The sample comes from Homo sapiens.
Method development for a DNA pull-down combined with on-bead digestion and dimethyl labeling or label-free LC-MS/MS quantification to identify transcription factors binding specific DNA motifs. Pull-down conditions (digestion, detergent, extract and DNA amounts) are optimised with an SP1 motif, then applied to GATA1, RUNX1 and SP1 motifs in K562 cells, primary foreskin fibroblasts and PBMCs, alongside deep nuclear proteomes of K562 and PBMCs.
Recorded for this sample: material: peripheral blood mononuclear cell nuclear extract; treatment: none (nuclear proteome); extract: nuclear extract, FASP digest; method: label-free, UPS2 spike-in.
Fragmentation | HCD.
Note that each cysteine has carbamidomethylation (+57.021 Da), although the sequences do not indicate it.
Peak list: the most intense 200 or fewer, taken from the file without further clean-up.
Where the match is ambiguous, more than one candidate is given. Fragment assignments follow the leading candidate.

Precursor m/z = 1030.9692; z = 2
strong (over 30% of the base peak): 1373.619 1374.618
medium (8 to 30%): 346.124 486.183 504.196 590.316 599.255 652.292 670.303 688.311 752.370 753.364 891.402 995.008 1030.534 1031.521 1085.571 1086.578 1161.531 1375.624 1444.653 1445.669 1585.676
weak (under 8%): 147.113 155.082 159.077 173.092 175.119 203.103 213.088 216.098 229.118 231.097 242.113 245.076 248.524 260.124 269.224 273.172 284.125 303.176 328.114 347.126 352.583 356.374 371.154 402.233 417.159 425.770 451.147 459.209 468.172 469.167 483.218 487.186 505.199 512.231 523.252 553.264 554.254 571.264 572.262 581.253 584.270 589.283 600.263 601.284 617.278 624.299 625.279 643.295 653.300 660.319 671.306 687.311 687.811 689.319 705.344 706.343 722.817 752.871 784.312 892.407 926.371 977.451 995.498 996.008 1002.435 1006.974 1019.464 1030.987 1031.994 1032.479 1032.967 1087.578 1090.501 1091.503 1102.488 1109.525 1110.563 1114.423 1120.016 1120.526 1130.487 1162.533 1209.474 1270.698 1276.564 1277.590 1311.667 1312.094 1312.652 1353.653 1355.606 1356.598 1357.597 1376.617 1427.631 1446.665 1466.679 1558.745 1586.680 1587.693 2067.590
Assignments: 1373.619 y(13) | 1374.618 y(13) 13C | 1375.624 y(13) 13C2 | 486.183 b(5)-H2O | 1444.653 y(14) | 670.303 b(7)-H2O | 891.402 y(8) | 1161.531 y(11) | 346.124 TED internal | 688.311 b(7) | 504.196 b(5) | 590.316 y(5) | 1585.676 b(16) | 1090.501 y(10) | 1586.680 b(16) 13C | 1162.533 y(11) 13C | 892.407 y(8) 13C | 1356.598 b(14) | 1002.435 y(9)-NH3 | 1355.606 y(13)-H2O | 617.278 b(6) | 1376.617 y(13) 13C3 | 671.306 b(7)-H2O 13C | 242.113 b(3)-H2O | 1019.464 y(9) | 705.344 y(6) | 1357.597 b(14) 13C | 1587.693 b(16) 13C2 | 687.311 y(13)++ | 689.319 b(7) 13C | 371.154 b(4)-H2O | 147.113 y(1) | 1091.503 y(10) 13C | 1276.564 y(12) | 487.186 b(5)-H2O 13C | 1427.631 y(14)-NH3 | 284.125 APD internal | 213.088 PD internal | 459.209 TEDL internal | 328.114 TED-H2O internal | 417.159 ATED internal | 260.124 b(3) | 229.118 DL internal | 687.811 y(13)++ 13C | 155.082 AT-H2O internal | 660.319 a(7) | 231.097 TE internal | 505.199 b(5) 13C | 589.283 a(6) | 706.343 y(6) 13C | 245.076 ED internal | 483.218 PDAAQ internal | 173.092 AT internal | 347.126 TED internal 13C | 203.103 TE-CO internal | 159.077 b(2)
Matches:
  SATEDLAPDAAQGEDNSEIK (prob. 99%)
PTMs: none
Molecular formula: C83H133N23O38
Monoisotopic mass: 2059.9182 Da
Share of listed intensity explained: 61%
Source protein: Bridging integrator 2 (BIN2, Q9UBW5)
Position in protein: 294-313
Taxon: Homo sapiens
Order not shown by the fragments: S1-A2, E4-D5, G13-E14, S17-I19